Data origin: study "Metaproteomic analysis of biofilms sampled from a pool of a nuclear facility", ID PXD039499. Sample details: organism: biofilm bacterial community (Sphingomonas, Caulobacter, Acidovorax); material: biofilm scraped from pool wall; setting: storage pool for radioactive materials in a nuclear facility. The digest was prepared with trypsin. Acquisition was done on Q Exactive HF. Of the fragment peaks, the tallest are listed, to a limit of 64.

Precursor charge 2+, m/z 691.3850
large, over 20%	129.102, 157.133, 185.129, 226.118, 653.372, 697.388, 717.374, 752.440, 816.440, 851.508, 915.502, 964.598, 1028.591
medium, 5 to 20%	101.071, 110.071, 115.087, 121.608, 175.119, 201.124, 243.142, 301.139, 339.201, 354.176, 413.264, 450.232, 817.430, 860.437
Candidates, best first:
1. AGPQLVVPM[+15.9949]LNAR [0.99]
Modifications: oxidation on M9
Calculated monoisotopic mass: 1380.7548 Da
Share of listed intensity explained: 74%
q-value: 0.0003
Residues the ladder does not order: A1-P3, P8-A12
Annotation: 101.071 a_2; 175.119 y_1; 226.118 b_3; 339.201 int(PQL); 354.176 b_4; 450.232 b_5-NH3; 653.372 y_6-CH4SO; 717.374 y_6; 752.440 y_7-CH4SO; 816.440 y_7; 851.508 y_8-CH4SO; 915.502 y_8; 964.598 y_9-CH4SO; 1028.591 y_9